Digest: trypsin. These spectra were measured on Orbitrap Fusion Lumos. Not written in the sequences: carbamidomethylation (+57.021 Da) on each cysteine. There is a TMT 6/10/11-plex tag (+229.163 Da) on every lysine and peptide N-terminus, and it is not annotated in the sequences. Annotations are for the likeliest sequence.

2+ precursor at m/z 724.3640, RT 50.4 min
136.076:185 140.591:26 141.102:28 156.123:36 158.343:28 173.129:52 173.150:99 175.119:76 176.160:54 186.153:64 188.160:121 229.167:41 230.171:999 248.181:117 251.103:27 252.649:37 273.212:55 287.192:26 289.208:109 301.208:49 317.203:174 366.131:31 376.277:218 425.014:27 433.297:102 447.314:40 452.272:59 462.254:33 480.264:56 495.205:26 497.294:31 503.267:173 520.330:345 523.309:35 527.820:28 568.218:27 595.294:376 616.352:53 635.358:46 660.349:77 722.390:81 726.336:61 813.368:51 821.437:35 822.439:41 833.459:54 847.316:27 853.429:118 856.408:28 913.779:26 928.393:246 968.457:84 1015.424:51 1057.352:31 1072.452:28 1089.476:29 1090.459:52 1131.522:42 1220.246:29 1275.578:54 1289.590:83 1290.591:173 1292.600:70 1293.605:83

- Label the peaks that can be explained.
  376.277 is y1, 433.297 is y2, 520.330 is y3, 635.358 is y4, 722.390 is y5, 853.429 is y6, 968.457 is y7, 1131.522 is y8, 317.203 is b1, 480.264 is b2, 595.294 is b3, 726.336 is b4, 813.368 is b5, 928.393 is b6, 1015.424 is b7, 1072.452 is b8, 462.254 is b2-H2O, 289.208 is a1, 452.272 is a2, 136.076 is imm(Y), 230.171 is intact tag

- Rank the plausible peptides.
  SYDMSDSGK (prob. 99%)